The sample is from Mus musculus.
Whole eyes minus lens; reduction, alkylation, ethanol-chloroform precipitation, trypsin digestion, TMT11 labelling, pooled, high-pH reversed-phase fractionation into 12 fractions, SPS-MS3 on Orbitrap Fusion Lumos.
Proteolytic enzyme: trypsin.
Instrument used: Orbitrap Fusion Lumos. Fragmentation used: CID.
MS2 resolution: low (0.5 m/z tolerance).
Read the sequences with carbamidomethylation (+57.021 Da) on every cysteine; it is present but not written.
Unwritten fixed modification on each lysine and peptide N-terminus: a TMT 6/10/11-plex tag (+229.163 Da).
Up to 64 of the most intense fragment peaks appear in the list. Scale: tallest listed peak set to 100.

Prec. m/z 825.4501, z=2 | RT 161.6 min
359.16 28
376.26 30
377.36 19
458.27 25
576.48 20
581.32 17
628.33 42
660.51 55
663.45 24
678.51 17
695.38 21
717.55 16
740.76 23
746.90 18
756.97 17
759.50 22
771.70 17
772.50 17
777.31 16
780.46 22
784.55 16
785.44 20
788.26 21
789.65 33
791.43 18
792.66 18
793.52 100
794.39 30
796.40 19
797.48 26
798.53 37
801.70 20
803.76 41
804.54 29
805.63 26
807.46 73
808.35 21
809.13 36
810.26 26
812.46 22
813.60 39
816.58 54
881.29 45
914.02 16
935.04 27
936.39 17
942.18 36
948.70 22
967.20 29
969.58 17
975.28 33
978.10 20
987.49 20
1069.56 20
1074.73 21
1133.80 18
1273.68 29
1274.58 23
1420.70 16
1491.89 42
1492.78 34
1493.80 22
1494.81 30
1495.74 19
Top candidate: FGFNEYSSLK (very high, 98%)
Mods: only the fixed ones
Elemental formula: C72[13C]8H118N14[15N]2O21
Monoisotopic mass: 1648.8867 Da
Intensity explained: 17%
Backbone bonds with an ion: 6 of 9
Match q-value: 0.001
Source protein: Dual adapter for phosphotyrosine and 3-phosphotyrosine and 3-phosphoinositide (Dapp1, Q9QXT1)
Location: 94-103
Protein's organism: Mus musculus
Identified fragments:
- y1, 376.26
- y3, 576.48
- y4, 663.45
- y7, 1069.56
- y9, 1273.68
- b3, 581.32
- b4, 695.38
- b6, 987.49
- y1-NH3, 359.16
- b4-NH3, 678.51
- b6-H2O, 969.58
- precursor-H2O^2+, 816.58